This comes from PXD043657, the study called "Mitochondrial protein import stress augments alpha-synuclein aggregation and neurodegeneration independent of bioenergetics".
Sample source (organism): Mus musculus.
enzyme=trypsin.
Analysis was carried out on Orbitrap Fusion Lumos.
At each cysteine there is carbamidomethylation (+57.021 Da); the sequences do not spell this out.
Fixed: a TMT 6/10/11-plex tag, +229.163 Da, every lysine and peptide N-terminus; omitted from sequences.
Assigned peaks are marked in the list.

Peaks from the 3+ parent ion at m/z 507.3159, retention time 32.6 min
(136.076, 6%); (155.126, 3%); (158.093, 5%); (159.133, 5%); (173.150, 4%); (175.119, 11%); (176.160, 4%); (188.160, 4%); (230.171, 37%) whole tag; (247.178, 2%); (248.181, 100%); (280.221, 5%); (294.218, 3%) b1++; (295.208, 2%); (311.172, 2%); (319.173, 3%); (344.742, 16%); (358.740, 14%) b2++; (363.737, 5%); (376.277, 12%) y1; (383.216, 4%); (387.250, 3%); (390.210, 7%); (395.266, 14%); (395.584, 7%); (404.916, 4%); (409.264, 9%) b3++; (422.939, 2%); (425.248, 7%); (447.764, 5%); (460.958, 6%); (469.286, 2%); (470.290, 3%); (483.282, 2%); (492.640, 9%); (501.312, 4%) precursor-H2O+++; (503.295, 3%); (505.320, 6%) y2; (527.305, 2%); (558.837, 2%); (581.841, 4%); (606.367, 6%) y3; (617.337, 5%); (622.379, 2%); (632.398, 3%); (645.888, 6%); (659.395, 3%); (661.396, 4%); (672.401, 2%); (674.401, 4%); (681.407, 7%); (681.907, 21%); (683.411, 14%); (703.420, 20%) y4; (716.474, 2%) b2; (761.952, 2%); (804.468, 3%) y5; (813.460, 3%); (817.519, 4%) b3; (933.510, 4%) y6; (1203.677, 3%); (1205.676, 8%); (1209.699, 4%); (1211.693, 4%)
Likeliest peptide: KETPTEK [0.99]
PTMs: only the fixed ones | Theoretical neutral mass: 1518.9226 Da | Precursor error: +2.2 ppm | Bonds covered: 6 of 6 | Order not fixed by the main ion series: none